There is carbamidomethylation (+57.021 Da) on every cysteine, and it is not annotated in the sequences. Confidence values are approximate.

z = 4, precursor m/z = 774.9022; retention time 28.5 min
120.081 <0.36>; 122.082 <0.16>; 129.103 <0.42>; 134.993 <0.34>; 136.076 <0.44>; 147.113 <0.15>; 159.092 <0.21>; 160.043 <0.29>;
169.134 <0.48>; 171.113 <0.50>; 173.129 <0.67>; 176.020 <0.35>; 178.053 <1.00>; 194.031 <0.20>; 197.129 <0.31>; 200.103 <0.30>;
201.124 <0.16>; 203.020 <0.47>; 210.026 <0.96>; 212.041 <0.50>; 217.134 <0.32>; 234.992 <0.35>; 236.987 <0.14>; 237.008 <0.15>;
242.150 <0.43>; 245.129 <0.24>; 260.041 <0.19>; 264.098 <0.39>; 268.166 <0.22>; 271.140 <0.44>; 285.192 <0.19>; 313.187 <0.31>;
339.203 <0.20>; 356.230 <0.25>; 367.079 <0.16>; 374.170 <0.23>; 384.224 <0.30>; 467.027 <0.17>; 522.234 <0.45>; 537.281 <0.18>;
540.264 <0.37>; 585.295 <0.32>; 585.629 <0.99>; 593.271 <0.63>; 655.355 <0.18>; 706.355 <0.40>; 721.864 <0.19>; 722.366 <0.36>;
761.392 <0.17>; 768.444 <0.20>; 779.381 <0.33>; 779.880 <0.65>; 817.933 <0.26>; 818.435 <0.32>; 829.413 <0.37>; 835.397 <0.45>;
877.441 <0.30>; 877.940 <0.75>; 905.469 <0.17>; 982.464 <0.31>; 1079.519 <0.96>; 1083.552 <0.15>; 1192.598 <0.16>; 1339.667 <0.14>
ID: LGAAAPPKANFIEADKYFLPFELACQSK - strong
Chemical formula: C144H218N34O40S | Monoisotopic mass: 3095.5790 Da | Mass error: +0.2 ppm | Bond coverage: 13 of 27 | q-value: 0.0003 | Protein: Brefeldin A-inhibited guanine nucleotide-exchange protein 2 (Arfgef2, A2A5R2) | Organism: Mus musculus | Neutral mass: 3095.580 Da
Assigned peaks: 147.11 = y1+, 522.23 = y4+, 593.27 = y5+, 706.36 = y6+, 835.40 = y7+, 982.46 = y8+, 1079.52 = y9+, 540.26 = y9++, 1192.60 = y10+, 1339.67 = y11+, 171.11 = b2+, 242.15 = b3+, 313.19 = b4+, 384.22 = b5+, 129.10 = y1-H2O+, 285.19 = a4+, 356.23 = a5+, 200.10 = GAA internal, 271.14 = GAAA internal, 374.17 = PFE internal, 655.36 = PPKANF internal, 120.08 = Imm-F, 136.08 = Imm-Y

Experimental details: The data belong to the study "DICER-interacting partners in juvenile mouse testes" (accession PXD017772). The analysed material came from Mus musculus. Anti-DICER or rabbit IgG immunoprecipitation from 17–18 dpp testis lysate, on-bead trypsin digestion; Easy-nLC1200 C18 nanoLC, 30 min gradient, Q Exactive HF-X data-dependent HCD top10; Mascot/Proteome Discoverer search. Proteins were digested with trypsin. MS instrument: Q Exactive HF-X | fragmentation: HCD.